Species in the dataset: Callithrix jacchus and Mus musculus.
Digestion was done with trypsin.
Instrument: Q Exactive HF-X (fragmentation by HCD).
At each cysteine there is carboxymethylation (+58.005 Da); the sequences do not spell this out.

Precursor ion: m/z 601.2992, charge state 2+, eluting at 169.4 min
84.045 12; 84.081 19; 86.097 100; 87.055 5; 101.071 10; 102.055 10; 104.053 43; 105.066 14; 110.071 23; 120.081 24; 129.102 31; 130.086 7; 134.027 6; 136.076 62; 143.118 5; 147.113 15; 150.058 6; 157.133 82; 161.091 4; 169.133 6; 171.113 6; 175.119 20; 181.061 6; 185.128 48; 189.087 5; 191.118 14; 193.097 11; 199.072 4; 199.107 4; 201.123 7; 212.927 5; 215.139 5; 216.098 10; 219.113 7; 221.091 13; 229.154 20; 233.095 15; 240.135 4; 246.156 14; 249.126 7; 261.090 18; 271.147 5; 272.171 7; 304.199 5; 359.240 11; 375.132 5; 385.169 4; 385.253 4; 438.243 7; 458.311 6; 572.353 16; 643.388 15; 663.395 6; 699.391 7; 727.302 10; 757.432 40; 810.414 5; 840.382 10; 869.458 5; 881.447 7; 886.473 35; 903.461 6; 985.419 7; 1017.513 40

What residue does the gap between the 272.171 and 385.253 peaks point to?
A residue mass of 113.084, that of leucine or isoleucine (L/I), matches the observed gap of 113.082.

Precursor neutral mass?
From (m/z − 1.00728) × 2 we get 1200.584 Da.

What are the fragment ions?
E-H2O immonium 84.05
L/I immonium 86.10
Q immonium 101.07
E immonium 102.06
a(2) 161.09
y(1) 175.12
b(2) 189.09
y(2) 272.17
y(3) 385.25
y(5) 699.39

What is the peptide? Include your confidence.
TSGEQWQLPR, probability 0.99

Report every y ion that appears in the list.
y1, y2, y3 and y5.

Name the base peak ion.
At m/z 86.097: L/I immonium, corresponding to the immonium ion of leucine or isoleucine.